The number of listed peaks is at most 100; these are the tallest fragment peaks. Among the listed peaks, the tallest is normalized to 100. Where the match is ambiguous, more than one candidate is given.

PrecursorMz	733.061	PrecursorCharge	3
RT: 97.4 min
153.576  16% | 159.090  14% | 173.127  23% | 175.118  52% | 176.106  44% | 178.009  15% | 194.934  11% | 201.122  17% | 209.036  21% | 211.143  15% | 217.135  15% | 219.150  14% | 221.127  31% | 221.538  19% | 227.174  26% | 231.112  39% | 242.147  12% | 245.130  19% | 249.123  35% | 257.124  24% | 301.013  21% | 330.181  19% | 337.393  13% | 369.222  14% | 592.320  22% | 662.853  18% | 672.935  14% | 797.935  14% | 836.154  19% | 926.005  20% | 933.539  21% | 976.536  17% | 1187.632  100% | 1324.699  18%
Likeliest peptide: FTVANALGVHPNLVELAFER, 90%
Theoretical neutral mass: 2196.1691 Da
Backbone bonds with an ion: 5 of 19
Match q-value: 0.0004
Interpreted peaks:
175.118: y1+
976.536: y8+
1187.632: y10+
1324.699: y11+
662.853: y11++
249.123: b2+
231.112: b2-H2O+
330.181: b3-H2O+
221.127: a2+
173.127: TV-CO internal
201.122: TV internal
242.147: ALG internal
257.124: ANA internal

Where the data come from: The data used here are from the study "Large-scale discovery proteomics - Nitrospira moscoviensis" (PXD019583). Sample origin: Nitrospira moscoviensis. Experimental condition: run type: fraction series; strain: M-1; genome: NZ_CP011801.1; material: cells; medium: NOB mineral salts medium with nitrite; setting: membrane bioreactor, steady state; extract: soluble protein fraction, high pH reversed-phase fractionated; fraction: high pH fraction 8. The digestion used trypsin. Instrument for these spectra: Q Exactive.